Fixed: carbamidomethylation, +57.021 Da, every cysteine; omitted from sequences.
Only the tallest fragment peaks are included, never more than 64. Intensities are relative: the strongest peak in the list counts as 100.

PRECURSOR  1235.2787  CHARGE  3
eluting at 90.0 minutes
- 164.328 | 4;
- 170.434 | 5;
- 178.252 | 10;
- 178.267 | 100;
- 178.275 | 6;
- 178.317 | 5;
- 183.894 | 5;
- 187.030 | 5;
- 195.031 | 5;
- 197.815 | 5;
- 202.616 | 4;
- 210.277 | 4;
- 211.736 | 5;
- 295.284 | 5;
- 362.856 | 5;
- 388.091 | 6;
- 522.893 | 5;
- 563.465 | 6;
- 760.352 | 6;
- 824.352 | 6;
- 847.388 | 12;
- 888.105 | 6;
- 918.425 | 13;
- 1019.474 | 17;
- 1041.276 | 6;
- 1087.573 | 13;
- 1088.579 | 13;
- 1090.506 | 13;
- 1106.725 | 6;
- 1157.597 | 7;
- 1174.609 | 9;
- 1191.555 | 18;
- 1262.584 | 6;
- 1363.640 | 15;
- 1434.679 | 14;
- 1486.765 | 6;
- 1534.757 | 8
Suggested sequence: VYLALGDQNLSPDVTLDGDALVATATATASAEQEGAR (90%)
Mods: none
Calculated mass: 3702.8224 Da
Precursor mass error: -2.2 ppm
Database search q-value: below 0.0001
Protein: Intercellular adhesion molecule 5 (ICAM5, A0A0A0MUU6)
Measured neutral mass: 3702.814 Da
Identified fragments:
- 164.328 | 4 unassigned;
- 170.434 | 5 unassigned;
- 178.252 | 10 unassigned;
- 178.267 | 100 unassigned;
- 178.275 | 6 unassigned;
- 178.317 | 5 unassigned;
- 183.894 | 5 unassigned;
- 187.030 | 5 unassigned;
- 195.031 | 5 unassigned;
- 197.815 | 5 unassigned;
- 202.616 | 4 unassigned;
- 210.277 | 4 unassigned;
- 211.736 | 5 unassigned;
- 295.284 | 5 unassigned;
- 362.856 | 5 unassigned;
- 388.091 | 6 unassigned;
- 522.893 | 5 unassigned;
- 563.465 | 6 unassigned;
- 760.352 | 6 y7;
- 824.352 | 6 unassigned;
- 847.388 | 12 y8;
- 888.105 | 6 unassigned;
- 918.425 | 13 y9;
- 1019.474 | 17 y10;
- 1041.276 | 6 unassigned;
- 1087.573 | 13 b10;
- 1088.579 | 13 b10 iso1;
- 1090.506 | 13 y11;
- 1106.725 | 6 unassigned;
- 1157.597 | 7 unassigned;
- 1174.609 | 9 b11;
- 1191.555 | 18 y12;
- 1262.584 | 6 y13;
- 1363.640 | 15 y14;
- 1434.679 | 14 y15;
- 1486.765 | 6 unassigned;
- 1534.757 | 8 unassigned

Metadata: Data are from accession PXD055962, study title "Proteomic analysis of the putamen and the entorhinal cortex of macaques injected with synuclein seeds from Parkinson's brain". Sample conditions: organism: Papio (baboon). Cleaved with trypsin. Acquisition details: instrument Orbitrap Fusion Lumos, fragmentation HCD.